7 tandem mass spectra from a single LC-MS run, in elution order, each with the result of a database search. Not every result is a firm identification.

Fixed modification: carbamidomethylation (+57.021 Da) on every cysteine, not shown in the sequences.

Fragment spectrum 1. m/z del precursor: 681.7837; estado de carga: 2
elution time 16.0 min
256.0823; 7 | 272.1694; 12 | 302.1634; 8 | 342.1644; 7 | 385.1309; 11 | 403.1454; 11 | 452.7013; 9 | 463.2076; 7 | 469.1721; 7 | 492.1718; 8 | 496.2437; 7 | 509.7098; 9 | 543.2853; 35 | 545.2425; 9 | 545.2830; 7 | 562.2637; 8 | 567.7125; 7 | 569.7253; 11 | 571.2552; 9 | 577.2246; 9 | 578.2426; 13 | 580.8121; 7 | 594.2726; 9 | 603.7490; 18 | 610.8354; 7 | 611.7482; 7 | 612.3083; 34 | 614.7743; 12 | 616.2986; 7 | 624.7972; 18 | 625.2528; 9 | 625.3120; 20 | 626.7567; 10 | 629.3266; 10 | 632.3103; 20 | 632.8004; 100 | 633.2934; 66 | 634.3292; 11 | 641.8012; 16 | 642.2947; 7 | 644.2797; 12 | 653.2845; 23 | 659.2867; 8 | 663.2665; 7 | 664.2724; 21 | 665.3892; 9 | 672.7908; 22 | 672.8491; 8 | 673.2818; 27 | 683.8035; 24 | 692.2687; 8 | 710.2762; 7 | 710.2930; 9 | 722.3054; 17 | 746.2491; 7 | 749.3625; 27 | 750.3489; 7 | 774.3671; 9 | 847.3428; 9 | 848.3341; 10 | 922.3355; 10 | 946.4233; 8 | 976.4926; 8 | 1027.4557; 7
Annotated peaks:
272.1694	y2 +PR
543.2853	y5 +PSS
710.2930	y6 +S(+79.97)
847.3428	y7 +H
545.2425	y9++ +EL
403.1454	b4
653.2845	b6 +LH
612.3083	y6-H3PO4
692.2687	y6-H2O
749.3625	y7-H3PO4
496.2437	y9-H3PO4++
644.2797	y11-H2O++
385.1309	b4-H2O
722.3054	b7-H3PO4
632.8004	precursor-H3PO4++
672.7908	precursor-H2O++
673.2818	precursor-NH3++
Candidates, best first:
1. GTDELHS(+79.97)PSSPR - near certain
Cleavages seen: 6 of 11

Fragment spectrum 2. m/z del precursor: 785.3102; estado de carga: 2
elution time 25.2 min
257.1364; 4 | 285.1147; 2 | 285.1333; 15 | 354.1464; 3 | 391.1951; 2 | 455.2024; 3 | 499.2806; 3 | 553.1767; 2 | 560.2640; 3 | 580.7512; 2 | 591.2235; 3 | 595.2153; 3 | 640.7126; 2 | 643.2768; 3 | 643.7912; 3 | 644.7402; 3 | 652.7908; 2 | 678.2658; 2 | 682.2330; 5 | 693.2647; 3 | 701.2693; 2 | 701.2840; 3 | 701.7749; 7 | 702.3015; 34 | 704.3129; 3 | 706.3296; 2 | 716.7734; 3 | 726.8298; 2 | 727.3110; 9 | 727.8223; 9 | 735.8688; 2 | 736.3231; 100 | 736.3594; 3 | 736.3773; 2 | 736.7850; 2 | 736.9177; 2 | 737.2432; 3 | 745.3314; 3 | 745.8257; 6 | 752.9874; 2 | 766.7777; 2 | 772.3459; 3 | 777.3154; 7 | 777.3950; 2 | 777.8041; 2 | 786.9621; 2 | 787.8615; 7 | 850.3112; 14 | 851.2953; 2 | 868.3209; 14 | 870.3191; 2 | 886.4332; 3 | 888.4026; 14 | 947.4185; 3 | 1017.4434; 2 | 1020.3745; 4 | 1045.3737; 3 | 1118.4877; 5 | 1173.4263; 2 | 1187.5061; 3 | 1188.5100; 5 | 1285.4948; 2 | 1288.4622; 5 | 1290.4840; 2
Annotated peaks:
702.3015	y6
888.4026	y8 +SV
1017.4434	y9 +E
1118.4877	y10 +T
1285.4948	y11 +S(+79.97)
716.7734	y12++ +F
285.1333	b2 +HF
553.1767	b4 +S(+79.97)T
868.3209	b7 +ESV
1187.5061	y11-H3PO4
455.2024	b4-H3PO4
850.3112	b7-H2O
257.1364	a2
736.3231	precursor-H3PO4++
1188.5100	y11-H3PO4 13C
Candidates, best first:
1. HFS(+79.97)TESVPDEEGR - very likely
Cleavages seen: 6 of 12

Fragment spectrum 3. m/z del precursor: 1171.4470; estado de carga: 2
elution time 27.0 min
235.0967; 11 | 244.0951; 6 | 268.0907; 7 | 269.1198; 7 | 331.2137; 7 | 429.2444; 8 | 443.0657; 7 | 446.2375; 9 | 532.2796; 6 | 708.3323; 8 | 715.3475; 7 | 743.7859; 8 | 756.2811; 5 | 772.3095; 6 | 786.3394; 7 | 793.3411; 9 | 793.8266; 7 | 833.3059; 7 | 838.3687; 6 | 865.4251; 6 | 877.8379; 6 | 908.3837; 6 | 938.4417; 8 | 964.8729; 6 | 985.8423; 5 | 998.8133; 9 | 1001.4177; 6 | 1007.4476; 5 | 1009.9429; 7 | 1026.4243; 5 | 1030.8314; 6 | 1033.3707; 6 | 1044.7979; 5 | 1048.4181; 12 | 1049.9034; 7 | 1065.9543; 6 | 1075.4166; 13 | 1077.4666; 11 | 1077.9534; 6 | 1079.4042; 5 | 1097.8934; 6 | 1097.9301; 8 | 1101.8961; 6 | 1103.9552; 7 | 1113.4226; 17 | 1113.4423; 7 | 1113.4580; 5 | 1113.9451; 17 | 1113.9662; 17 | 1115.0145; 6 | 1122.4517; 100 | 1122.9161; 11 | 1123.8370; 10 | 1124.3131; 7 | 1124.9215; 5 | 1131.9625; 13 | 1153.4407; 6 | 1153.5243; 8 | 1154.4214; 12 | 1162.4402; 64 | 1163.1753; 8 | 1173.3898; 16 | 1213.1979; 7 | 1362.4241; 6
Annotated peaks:
331.2137	y2 +RR
708.3323	y5 +FDD
1153.5243	y10
793.3411	y14++
1049.9034	y18++
244.0951	b2 +EN
1097.9301	y19-H2O++
1122.4517	precursor-H3PO4++
1162.4402	precursor-H2O++
443.0657	internal CS(+79.97)D
Candidates, best first:
1. ENSVCS(+79.97)DTSESSAAEFDDRR - toss-up
2. ENS(+79.97)VCSDTSESSAAEFDDRR - long shot
The doubt is over which residue is modified.

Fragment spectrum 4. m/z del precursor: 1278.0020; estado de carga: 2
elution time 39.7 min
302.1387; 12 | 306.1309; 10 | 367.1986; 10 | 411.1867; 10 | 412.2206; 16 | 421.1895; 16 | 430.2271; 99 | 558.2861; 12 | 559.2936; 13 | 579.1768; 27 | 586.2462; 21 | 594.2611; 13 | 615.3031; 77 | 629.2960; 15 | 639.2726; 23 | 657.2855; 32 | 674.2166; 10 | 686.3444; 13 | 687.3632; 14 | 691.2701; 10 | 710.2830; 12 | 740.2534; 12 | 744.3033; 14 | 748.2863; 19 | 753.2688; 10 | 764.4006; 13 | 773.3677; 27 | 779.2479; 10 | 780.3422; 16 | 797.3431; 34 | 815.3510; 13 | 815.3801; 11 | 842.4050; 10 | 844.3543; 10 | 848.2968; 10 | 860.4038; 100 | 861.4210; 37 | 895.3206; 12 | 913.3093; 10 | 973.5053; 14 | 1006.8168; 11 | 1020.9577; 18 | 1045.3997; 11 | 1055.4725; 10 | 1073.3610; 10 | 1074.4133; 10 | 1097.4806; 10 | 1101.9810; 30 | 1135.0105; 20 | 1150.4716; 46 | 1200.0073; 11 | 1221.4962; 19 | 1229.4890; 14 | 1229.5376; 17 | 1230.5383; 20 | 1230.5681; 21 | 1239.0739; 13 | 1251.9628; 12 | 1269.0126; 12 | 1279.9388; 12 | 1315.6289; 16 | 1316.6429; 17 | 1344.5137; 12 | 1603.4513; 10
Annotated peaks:
430.2271	y4
558.2861	y6 +GA
615.3031	y7 +G
686.3444	y8 +A
773.3677	y9 +S
860.4038	y10 +S
973.5053	y11 +L
1315.6289	y15
1073.3610	b11
412.2206	y4-H2O
842.4050	y10-H2O
579.1768	b6-H2O
586.2462	b7-H3PO4
657.2855	b8-H3PO4
744.3033	b9-H3PO4
815.3510	b10-H3PO4
895.3206	b10-H2O
1269.0126	precursor-H2O++
1316.6429	y15 13C
Candidates, best first:
1. TGS(+79.97)PSSSASACS(+79.97)PGGMLSSAGGAPEGK - toss-up
2. T(+79.97)GSPSSSASACS(+79.97)PGGMLSSAGGAPEGK - long shot
3. TGSPSS(+79.97)SASACS(+79.97)PGGMLSSAGGAPEGK - long shot
4. TGSPSSS(+79.97)ASACS(+79.97)PGGMLSSAGGAPEGK - long shot
The doubt is over which residue is modified.

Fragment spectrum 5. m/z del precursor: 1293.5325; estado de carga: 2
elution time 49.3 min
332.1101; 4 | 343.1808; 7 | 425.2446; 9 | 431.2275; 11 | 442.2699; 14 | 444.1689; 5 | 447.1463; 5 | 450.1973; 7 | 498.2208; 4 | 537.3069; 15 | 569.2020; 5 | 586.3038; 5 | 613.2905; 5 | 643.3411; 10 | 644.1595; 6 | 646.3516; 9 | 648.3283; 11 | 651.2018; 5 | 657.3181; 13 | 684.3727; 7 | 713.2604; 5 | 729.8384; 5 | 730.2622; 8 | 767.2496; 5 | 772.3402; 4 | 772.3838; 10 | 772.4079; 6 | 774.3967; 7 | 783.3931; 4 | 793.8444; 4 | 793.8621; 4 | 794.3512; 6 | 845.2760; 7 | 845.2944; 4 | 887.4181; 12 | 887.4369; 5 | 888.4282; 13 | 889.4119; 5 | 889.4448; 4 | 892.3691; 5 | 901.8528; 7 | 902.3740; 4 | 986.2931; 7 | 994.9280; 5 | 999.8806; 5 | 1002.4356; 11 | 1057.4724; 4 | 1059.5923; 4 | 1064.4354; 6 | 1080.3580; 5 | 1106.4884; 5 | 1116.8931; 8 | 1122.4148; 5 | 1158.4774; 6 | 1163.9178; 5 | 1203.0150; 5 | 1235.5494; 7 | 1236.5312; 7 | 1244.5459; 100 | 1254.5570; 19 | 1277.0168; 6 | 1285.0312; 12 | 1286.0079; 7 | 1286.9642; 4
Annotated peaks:
442.2699	y4
643.3411	y6 +SN
772.3838	y7 +E
887.4181	y8 +D
1002.4356	y9 +D
902.3740	b8
425.2446	y4-NH3
793.8444	y14-H3PO4++
1244.5459	precursor-H3PO4++
444.1689	internal QAED
794.3512	y14-H3PO4++ 13C
888.4282	y8 13C
Candidates, best first:
1. (-17.03)-QFSIQAEDERES(+79.97)TDDESNPLGR - toss-up
2. (-17.03)-QFSIQAEDEREST(+79.97)DDESNPLGR - long shot
The doubt is over which residue is modified.

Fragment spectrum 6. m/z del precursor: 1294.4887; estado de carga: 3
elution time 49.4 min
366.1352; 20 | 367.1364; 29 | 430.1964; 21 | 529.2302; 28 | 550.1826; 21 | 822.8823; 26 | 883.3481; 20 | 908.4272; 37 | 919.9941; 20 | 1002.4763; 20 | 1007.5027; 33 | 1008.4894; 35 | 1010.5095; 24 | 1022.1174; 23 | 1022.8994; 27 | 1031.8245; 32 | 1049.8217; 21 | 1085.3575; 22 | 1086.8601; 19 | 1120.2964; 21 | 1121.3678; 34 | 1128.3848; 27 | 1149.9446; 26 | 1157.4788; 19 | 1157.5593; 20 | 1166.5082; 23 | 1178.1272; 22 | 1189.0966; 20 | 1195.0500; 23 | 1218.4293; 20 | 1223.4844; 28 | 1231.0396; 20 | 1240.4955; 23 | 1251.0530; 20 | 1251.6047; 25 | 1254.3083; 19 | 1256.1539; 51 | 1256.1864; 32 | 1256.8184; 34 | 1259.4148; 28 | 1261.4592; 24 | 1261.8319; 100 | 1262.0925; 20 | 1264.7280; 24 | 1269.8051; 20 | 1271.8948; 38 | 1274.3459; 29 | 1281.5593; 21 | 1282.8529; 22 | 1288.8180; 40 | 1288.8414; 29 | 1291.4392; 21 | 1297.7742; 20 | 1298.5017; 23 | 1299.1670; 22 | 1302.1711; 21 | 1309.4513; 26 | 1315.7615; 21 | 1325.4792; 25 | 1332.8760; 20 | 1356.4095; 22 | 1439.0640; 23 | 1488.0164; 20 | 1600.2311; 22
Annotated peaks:
908.4272	y7
1007.5027	y8 +V
430.1964	b4
1049.8217	b18++
1085.3575	b19++ +A
1261.8319	precursor-H3PO4+++
1288.8180	precursor-NH3+++
Candidates, best first:
1. SDVQEES(+79.97)EGS(+79.97)DTDDNKDSAAFEDNEVQDEFLEK - long shot
2. SDVQEES(+79.97)EGSDTDDNKDS(+79.97)AAFEDNEVQDEFLEK - long shot
3. SDVQEESEGS(+79.97)DTDDNKDS(+79.97)AAFEDNEVQDEFLEK - long shot
4. SDVQEES(+79.97)EGSDT(+79.97)DDNKDSAAFEDNEVQDEFLEK - long shot
The doubt is over which residue is modified.

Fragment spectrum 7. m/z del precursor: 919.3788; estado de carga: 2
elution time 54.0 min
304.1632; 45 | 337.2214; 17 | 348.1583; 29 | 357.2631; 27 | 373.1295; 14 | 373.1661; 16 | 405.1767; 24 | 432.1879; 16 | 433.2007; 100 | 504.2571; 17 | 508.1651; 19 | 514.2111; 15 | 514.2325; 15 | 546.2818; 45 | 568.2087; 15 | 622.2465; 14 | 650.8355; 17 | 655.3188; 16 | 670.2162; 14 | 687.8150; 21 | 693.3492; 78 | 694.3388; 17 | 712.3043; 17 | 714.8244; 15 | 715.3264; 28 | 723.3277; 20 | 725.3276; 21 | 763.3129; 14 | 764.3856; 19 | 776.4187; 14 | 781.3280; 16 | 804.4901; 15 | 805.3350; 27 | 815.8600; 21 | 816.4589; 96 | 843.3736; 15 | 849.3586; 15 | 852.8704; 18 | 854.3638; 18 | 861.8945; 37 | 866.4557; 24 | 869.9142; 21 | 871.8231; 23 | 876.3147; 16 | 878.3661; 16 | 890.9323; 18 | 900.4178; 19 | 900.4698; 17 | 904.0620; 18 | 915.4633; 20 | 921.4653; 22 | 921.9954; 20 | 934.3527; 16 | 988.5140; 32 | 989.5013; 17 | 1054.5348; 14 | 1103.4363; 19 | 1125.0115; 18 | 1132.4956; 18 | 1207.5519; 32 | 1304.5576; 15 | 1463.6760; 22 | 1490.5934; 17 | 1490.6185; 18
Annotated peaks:
304.1632	y2 +ER
433.2007	y3 +E
546.2818	y4 +L
693.3492	y5 +F
921.4653	y7 +DL
1304.5576	y10 +DTS(+79.97)
1490.5934	y12 +GE
781.3280	y13++ +A
348.1583	b3 +EFA
405.1767	b4 +G
1463.6760	y13-H3PO4
934.3527	b9-H3PO4
Candidates, best first:
1. EFAGEDTS(+79.97)DLFLEER - likely
2. EFAGEDT(+79.97)SDLFLEER - long shot
The doubt is over which residue is modified.

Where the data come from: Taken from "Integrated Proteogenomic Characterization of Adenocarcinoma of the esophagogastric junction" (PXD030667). The sample comes from Homo sapiens. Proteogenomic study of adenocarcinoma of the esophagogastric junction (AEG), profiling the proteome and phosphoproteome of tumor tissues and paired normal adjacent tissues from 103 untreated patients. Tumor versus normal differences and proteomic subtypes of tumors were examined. Tissue ground in liquid nitrogen, Triton X-100 lysis, TCA precipitation, trypsin digestion; IMAC phosphopeptide enrichment for phosphoproteome; nanoElute nanoLC on 25 cm C18 column, timsTOF Pro in PASEF mode. Proteolytic enzyme: trypsin.